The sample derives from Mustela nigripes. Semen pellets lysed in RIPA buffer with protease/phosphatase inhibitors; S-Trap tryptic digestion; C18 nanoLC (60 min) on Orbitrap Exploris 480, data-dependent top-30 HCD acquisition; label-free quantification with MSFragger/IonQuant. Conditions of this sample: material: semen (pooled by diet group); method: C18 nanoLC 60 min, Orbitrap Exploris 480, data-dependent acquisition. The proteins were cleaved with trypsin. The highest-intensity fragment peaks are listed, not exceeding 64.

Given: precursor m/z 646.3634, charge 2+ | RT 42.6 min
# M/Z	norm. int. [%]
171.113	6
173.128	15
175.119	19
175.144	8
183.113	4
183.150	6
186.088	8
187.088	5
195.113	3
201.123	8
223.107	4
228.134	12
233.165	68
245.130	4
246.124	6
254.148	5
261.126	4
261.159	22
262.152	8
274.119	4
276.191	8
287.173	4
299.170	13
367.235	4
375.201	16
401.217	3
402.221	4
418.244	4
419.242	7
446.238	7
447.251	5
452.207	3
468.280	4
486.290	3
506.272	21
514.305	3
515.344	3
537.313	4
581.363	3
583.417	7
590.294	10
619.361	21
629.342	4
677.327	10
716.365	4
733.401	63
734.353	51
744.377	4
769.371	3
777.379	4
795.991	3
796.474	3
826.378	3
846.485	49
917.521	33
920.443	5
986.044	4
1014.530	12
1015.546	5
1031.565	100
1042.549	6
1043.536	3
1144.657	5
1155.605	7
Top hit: FLNALNLSMIR [0.99]
Elemental formula: C58H98N16O15S
Calculated mass: 1290.7118 Da
Precursor error: +0.3 ppm
Share of listed intensity explained: 68%
Backbone bonds with an ion: 9 of 10
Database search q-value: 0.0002
Observed mass: 1290.712 Da
Identified fragments: 175.119 is y1; 419.242 is y3; 506.272 is y4; 619.361 is y5; 733.401 is y6; 846.485 is y7; 917.521 is y8; 1031.565 is y9; 1144.657 is y10; 261.159 is b2; 375.201 is b3; 446.238 is b4; 402.221 is y3-NH3; 1014.530 is y9-NH3; 233.165 is a2; 418.244 is a4; 173.128 is int. LS-CO; 183.113 is int. LS-H2O; 186.088 is int. NA; 201.123 is int. LS; 228.134 is int. LN; 245.130 is int. MI; 299.170 is int. LNA